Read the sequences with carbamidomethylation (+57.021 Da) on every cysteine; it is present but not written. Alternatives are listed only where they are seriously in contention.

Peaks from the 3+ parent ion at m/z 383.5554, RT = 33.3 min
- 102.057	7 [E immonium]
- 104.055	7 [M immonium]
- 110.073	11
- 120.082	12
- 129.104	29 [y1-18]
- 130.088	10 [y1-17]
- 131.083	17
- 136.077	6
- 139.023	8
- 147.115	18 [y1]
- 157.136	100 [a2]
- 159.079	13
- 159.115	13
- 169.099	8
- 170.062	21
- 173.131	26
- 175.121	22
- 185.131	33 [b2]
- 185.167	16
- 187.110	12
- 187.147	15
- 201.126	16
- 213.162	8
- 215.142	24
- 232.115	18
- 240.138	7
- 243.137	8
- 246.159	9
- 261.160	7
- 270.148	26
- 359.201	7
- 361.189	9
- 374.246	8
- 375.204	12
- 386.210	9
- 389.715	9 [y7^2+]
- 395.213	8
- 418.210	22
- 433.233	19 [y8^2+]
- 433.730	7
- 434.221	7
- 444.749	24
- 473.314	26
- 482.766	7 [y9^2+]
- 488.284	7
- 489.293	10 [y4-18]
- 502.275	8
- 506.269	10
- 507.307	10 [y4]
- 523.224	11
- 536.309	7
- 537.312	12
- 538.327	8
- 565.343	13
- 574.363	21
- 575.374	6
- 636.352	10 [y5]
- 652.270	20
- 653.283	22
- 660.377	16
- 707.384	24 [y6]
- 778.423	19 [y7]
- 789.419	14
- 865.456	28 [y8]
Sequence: ALVSAAEMTKK
Posterior probability: 99%
Modifications: none | Formula: C49H89N13O16S | Theoretical neutral mass: 1147.6271 Da | Precursor mass error: +15.0 ppm | Share of listed intensity explained: 35% | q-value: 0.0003 | Protein match: Class II fructose-bisphosphate aldolase (RAK27_14945, A0AAW9KCY8) | Organism: Carnobacterium maltaromaticum | Precursor neutral mass: 1147.644 Da

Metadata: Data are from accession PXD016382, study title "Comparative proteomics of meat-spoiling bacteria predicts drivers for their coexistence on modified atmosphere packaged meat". The digestion used trypsin. Which instrument and fragmentation? Q Exactive HF-X and HCD.